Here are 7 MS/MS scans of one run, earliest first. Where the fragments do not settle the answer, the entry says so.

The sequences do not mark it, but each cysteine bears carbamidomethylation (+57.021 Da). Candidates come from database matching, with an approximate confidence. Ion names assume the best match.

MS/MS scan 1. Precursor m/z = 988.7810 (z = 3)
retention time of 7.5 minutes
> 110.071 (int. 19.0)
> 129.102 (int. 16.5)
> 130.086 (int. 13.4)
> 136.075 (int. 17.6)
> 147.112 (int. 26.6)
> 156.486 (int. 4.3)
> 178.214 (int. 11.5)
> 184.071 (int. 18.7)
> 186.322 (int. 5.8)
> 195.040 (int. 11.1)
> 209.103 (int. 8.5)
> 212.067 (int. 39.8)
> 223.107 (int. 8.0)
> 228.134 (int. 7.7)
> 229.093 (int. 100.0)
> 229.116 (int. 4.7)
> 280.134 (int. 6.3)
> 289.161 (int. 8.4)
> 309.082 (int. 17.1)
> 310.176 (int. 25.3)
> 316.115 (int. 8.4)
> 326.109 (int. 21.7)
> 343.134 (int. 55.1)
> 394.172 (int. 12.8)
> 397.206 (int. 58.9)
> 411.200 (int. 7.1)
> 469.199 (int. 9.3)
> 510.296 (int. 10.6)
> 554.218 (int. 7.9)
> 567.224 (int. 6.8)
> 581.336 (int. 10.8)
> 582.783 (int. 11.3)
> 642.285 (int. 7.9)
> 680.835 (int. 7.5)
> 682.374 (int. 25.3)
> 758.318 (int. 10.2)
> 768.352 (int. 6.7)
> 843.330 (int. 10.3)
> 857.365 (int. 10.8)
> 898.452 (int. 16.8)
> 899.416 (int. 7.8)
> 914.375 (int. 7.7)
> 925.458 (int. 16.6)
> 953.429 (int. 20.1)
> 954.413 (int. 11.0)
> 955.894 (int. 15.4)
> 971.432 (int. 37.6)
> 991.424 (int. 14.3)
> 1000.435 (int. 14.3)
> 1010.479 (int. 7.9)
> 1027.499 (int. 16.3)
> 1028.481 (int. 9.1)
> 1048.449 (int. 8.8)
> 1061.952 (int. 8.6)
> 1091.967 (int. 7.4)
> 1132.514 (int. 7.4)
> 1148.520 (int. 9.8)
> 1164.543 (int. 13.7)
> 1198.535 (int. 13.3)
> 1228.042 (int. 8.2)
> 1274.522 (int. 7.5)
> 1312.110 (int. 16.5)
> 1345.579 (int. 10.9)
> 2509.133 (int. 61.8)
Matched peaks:
110.071 → imm H
129.102 → y(1)-H2O+
130.086 → y(1)-NH3+
136.075 → imm Y
147.112 → y(1)+
209.103 → internal AH
212.067 → b(2)-NH3+
228.134 → internal NI
229.093 → b(2)+
229.116 → internal ID
310.176 → y(2)+
326.109 → b(3)-NH3+
343.134 → b(3)+
397.206 → y(3)+
510.296 → y(4)+
554.218 → b(5)-NH3+
581.336 → y(5)+
582.783 → y(10)++
682.374 → y(6)+
898.452 → y(8)+
1010.479 → y(9)-NH3+
1027.499 → y(9)+
1164.543 → y(10)+
1198.535 → b(10)-NH3+
1228.042 → b(22)++
2509.133 → y(22)+
Candidate: NNNIDMEVERPSNSEAHETDTAISYK
Chance of being right: 90%
Calculated mass: 2963.3203 Da
Measured neutral mass: 2963.321 Da

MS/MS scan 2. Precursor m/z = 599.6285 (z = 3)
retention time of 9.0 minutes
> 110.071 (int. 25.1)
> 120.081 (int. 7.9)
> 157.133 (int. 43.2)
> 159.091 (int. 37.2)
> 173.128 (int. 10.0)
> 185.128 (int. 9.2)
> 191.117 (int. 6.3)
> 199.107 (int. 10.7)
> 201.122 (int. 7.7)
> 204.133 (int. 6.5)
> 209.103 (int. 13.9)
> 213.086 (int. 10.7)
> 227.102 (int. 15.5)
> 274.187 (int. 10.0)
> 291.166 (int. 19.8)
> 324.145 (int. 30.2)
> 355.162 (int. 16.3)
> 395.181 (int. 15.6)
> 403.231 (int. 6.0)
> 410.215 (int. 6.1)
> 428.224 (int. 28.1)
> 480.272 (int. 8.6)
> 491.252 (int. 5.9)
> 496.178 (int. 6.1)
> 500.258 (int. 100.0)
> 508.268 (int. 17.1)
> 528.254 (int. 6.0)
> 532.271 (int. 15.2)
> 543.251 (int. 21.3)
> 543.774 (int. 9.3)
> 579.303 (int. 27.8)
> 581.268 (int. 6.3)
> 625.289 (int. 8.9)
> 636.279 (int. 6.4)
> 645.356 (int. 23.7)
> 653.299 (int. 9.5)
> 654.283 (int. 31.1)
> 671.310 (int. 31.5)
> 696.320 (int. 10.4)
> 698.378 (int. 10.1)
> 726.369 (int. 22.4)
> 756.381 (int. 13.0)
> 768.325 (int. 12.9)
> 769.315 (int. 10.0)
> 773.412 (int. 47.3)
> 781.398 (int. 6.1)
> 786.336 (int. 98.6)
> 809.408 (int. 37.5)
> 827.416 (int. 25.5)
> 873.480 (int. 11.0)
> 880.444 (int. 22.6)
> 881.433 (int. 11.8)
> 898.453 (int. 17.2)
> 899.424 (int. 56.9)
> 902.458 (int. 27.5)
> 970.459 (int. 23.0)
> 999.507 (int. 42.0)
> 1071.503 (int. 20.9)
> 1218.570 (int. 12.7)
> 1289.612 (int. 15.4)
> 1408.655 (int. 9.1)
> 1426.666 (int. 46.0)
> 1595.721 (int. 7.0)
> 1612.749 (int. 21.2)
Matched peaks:
110.071 → imm H
120.081 → imm F
157.133 → a(2)+
159.091 → imm W
185.128 → b(2)+
204.133 → y(2)+
209.103 → internal HA
291.166 → y(3)+
324.145 → internal WH
395.181 → internal WHA
410.215 → y(4)-H2O+
428.224 → y(4)+
480.272 → a(4)+
496.178 → internal DQDH
508.268 → b(4)+
543.251 → y(5)+
579.303 → b(5)+
653.299 → y(6)-H2O+
654.283 → y(6)-NH3+
671.310 → y(6)+
698.378 → a(6)+
726.369 → b(6)+
768.325 → y(7)-H2O+
769.315 → y(7)-NH3+
786.336 → y(7)+
809.408 → b(7)-H2O+
827.416 → b(7)+
880.444 → b(8)-H2O+
898.453 → b(8)+
899.424 → y(8)+
970.459 → y(9)+
1071.503 → y(10)+
1218.570 → y(11)+
1289.612 → y(12)+
1408.655 → y(13)-H2O+
1426.666 → y(13)+
1595.721 → y(14)-NH3+
1612.749 → y(14)+
Candidate: AIWHAFTALDQDHSGK
Chance of being right: 99%
Calculated mass: 1795.8642 Da
Measured neutral mass: 1795.864 Da

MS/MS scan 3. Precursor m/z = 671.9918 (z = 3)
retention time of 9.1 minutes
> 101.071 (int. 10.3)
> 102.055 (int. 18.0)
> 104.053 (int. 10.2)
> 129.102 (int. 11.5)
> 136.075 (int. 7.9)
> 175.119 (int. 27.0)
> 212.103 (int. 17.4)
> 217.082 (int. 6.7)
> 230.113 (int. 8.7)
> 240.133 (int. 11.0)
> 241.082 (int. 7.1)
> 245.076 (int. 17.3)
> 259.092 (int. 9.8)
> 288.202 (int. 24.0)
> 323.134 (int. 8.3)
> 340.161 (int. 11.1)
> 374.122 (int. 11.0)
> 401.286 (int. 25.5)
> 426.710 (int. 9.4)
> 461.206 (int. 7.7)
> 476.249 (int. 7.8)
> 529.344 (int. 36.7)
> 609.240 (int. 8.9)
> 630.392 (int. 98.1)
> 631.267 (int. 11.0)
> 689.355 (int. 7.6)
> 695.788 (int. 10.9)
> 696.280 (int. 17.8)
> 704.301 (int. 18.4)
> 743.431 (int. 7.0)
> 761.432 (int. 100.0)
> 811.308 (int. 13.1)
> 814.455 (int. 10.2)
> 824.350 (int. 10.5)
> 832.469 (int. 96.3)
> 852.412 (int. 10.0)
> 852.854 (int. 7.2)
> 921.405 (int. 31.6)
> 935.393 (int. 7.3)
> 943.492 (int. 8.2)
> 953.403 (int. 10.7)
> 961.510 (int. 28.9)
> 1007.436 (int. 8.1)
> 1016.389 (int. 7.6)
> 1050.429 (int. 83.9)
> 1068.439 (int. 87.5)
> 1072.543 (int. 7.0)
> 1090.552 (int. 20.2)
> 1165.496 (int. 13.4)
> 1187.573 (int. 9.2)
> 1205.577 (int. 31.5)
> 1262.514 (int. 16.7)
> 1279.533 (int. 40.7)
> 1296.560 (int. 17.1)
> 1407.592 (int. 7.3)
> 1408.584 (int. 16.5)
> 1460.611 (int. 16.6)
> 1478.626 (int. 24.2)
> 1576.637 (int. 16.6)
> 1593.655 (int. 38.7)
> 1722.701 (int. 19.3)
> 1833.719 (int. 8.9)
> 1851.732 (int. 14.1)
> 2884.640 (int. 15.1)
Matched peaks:
136.075 → imm Y
175.119 → y(1)+
288.202 → y(2)+
426.710 → b(7)++
461.206 → y(8)++
476.249 → b(8)++
689.355 → b(6)+
824.350 → y(7)+
852.412 → b(7)+
921.405 → y(8)+
Candidate: HHGIPFYVAAPSSSCDLR
Chance of being right: 90%
Calculated mass: 2012.9527 Da
Measured neutral mass: 2012.954 Da

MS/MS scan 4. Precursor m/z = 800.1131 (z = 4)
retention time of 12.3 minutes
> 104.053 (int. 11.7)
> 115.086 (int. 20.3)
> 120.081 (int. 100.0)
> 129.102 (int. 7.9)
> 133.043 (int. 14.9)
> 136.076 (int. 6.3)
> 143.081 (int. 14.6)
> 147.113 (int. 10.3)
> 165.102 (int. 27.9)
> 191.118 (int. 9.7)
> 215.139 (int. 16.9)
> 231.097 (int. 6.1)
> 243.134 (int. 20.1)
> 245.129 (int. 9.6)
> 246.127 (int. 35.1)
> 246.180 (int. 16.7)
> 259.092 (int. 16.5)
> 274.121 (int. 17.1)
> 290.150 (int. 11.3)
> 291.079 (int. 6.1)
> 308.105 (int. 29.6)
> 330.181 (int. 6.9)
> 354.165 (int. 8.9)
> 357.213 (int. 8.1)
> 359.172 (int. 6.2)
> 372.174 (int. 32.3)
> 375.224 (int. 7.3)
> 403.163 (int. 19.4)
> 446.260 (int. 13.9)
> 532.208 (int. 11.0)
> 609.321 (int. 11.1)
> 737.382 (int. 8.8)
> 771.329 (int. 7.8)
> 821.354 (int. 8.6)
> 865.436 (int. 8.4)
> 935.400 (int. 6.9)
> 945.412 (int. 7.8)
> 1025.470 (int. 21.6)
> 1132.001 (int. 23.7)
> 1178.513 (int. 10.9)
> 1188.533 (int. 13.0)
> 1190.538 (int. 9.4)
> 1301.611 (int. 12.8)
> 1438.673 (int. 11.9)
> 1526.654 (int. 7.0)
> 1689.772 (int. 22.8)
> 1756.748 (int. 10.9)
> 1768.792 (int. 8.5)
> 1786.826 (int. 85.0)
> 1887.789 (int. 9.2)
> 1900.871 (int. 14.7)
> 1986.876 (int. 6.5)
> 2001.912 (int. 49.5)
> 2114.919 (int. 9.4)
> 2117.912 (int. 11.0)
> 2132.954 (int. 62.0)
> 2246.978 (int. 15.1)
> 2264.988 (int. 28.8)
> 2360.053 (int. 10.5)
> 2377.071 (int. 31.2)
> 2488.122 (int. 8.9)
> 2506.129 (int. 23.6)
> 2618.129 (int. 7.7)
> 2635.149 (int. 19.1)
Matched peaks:
104.053 → imm M
115.086 → a(2)+
120.081 → imm F
129.102 → y(1)-H2O+
133.043 → imm C(cam)
136.076 → imm Y
143.081 → b(2)+
147.113 → y(1)+
215.139 → internal LE-CO
231.097 → internal EE-CO
243.134 → internal LE
245.129 → internal LM
246.127 → internal CL-CO
246.180 → y(2)+
259.092 → internal EE
274.121 → internal CL
290.150 → b(3)+
308.105 → internal FC
354.165 → internal LEE-H2O
357.213 → y(3)-H2O+
372.174 → internal LEE
375.224 → y(3)+
403.163 → internal CLE
446.260 → y(4)+
532.208 → internal CLEE
609.321 → y(5)+
737.382 → y(6)+
821.354 → b(7)+
865.436 → y(7)+
1025.470 → y(8)+
1178.513 → b(10)-H2O+
1188.533 → y(9)+
1301.611 → y(10)+
1438.673 → y(11)+
1689.772 → y(13)+
1786.826 → y(14)+
1900.871 → y(15)+
2001.912 → y(16)+
2132.954 → y(17)+
2246.978 → y(18)-NH3+
2360.053 → y(19)-NH3+
2377.071 → y(19)+
2488.122 → y(20)-H2O+
2506.129 → y(20)+
2618.129 → y(21)-NH3+
2635.149 → y(21)+
Candidate: AAFCLEELMMTNPHNHLYCQQYAEVK
Chance of being right: 99%
Calculated mass: 3196.4239 Da
Measured neutral mass: 3196.423 Da

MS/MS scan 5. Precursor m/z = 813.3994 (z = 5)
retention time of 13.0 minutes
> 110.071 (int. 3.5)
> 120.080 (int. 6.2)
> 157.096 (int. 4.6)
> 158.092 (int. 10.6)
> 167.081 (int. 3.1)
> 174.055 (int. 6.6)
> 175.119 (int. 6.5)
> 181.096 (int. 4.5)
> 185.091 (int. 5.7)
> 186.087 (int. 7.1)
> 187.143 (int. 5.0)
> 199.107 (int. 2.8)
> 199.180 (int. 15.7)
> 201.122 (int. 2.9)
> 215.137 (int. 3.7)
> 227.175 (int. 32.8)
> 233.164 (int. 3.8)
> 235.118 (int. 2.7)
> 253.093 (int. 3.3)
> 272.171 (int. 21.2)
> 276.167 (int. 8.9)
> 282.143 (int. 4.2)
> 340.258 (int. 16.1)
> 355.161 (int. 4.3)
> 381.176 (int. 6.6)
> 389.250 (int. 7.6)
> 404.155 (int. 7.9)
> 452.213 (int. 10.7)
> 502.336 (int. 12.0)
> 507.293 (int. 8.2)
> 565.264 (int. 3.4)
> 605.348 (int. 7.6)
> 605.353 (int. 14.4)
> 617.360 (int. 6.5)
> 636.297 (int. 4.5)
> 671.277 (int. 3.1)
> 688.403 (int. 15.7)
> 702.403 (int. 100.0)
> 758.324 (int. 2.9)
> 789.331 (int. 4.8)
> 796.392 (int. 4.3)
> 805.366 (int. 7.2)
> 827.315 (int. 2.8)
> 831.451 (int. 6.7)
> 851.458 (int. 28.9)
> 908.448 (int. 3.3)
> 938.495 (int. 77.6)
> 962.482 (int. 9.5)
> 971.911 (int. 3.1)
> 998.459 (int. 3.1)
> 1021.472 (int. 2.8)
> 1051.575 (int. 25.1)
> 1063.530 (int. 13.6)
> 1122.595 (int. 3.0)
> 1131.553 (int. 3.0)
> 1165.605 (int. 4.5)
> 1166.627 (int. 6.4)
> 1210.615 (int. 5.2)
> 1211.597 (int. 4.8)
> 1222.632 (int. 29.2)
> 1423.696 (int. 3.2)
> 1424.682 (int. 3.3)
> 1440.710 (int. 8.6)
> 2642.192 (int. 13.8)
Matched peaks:
110.071 → imm H
120.080 → imm F
157.096 → internal PS-CO
158.092 → y(1)-NH3+
167.081 → internal PS-H2O
175.119 → y(1)+
181.096 → internal PT-H2O
185.091 → internal PS
199.107 → internal PT
199.180 → a(2)+
201.122 → internal SL
227.175 → b(2)+
235.118 → internal PH
272.171 → y(2)+
282.143 → internal PSP
340.258 → b(3)+
355.161 → internal PGEA
381.176 → internal PPGE
452.213 → internal PPGEA
565.264 → internal PSPPGE
605.353 → y(5)+
702.403 → y(6)+
831.451 → y(7)+
908.448 → y(16)++
962.482 → y(8)+
1051.575 → b(10)+
1063.530 → y(9)+
1210.615 → y(10)+
2642.192 → y(24)+
Candidate: LLLFPSPPGEAPTTPSSSDEHSPHNGSLFTMEPPHVPR
Chance of being right: 90%
Calculated mass: 4061.9582 Da
Measured neutral mass: 4061.961 Da

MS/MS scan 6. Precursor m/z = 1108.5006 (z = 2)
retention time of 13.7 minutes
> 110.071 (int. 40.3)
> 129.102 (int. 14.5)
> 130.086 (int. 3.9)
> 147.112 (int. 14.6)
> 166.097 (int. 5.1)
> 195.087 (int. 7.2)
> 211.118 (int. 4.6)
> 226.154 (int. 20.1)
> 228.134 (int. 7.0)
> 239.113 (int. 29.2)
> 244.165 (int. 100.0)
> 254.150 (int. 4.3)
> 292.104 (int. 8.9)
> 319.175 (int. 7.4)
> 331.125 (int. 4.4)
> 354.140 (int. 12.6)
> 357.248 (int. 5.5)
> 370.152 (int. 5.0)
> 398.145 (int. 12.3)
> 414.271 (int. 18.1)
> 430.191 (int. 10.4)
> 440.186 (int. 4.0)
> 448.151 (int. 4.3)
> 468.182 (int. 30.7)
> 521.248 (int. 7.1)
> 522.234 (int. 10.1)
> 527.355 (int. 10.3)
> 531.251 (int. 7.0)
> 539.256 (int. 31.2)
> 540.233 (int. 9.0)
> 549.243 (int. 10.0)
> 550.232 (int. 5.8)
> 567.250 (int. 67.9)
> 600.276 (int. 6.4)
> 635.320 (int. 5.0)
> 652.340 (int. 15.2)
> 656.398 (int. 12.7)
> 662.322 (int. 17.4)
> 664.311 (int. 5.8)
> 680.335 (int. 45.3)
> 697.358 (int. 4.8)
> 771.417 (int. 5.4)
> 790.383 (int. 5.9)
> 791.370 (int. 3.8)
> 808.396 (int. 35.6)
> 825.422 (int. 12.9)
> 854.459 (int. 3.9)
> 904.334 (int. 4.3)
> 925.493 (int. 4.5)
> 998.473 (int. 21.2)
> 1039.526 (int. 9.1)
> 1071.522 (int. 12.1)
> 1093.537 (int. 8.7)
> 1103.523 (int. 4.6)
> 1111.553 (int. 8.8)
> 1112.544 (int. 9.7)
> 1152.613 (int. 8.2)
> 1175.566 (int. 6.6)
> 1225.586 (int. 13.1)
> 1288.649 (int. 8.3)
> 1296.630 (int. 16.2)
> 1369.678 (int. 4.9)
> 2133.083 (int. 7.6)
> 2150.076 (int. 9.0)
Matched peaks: no ion series assigned
Candidate: unassigned
Measured neutral mass: 2214.987 Da

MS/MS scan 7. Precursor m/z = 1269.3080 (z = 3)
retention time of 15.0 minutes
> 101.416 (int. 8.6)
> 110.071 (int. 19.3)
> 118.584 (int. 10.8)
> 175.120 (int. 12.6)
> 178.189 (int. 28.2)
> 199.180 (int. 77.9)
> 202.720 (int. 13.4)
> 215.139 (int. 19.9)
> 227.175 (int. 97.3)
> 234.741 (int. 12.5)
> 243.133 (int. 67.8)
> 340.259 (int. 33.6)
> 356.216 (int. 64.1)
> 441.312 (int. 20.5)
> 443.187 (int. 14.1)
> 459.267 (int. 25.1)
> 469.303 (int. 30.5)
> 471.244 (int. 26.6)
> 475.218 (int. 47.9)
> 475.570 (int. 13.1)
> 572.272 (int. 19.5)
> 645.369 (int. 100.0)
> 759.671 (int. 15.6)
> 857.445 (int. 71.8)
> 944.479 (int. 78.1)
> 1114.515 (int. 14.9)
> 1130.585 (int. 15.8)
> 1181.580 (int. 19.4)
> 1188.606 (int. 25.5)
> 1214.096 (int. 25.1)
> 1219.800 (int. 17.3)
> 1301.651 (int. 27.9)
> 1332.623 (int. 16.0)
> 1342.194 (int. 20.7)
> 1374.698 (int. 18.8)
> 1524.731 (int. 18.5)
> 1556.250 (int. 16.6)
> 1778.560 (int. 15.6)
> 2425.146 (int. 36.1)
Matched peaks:
110.071 → imm H
175.120 → y(1)+
199.180 → a(2)+
215.139 → internal LE-CO
227.175 → b(2)+
243.133 → internal LE
340.259 → b(3)+
356.216 → internal ILE
459.267 → y(5)+
469.303 → b(4)+
471.244 → internal LELD
475.218 → internal PTFE
572.272 → internal PTFEP
645.369 → y(7)+
857.445 → y(9)+
944.479 → y(10)+
1130.585 → y(12)+
1301.651 → y(14)+
2425.146 → y(25)+
Candidate: LILELDPTFEPIPTHM[Oxidation]NALGSQANGSVSPDSVGGGLR
Chance of being right: 90%
Calculated mass: 3804.8993 Da
Measured neutral mass: 3804.902 Da

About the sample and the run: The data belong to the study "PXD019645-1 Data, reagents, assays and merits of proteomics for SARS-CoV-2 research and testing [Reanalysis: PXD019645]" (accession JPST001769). enzyme=trypsin. Recorded on Orbitrap Fusion Lumos.